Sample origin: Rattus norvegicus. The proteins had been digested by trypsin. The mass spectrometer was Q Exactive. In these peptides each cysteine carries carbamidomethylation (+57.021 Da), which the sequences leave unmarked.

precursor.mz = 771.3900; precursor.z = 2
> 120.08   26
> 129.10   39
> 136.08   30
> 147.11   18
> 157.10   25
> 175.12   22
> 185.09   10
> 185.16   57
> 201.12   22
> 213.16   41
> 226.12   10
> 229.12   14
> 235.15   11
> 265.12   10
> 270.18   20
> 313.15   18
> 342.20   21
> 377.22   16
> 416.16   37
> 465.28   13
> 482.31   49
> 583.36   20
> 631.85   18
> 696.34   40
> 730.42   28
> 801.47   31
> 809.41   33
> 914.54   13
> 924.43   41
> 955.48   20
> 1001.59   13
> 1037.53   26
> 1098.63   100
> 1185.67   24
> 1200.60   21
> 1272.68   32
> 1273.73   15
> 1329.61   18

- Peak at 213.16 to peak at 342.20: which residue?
  With a residue mass of 129.04, glutamate (E) matches the gap of 129.04.

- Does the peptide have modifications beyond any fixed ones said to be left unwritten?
  Negative.

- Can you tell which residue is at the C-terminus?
  R, that is, arginine.

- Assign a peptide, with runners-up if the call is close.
  - LVEYLDIGFDTTR: strong, 90%

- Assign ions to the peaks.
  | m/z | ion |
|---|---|
| 120.08 | Imm-F |
| 136.08 | Imm-Y |
| 175.12 | y1 |
| 185.16 | a2 |
| 213.16 | b2 |
| 342.20 | b3 |
| 377.22 | y3 |
| 696.34 | y6 |
| 809.41 | y7 |
| 924.43 | y8 |
| 1037.53 | y9 |
| 1200.60 | y10 |
| 1329.61 | y11 |
Likely co-fragmented peptide: GVLSSPSLAFTPPIR [z=2] - b2 157.10, b3 270.18, y4 482.31, y5 583.36, y8 914.54, y10 1098.63, y11 1185.67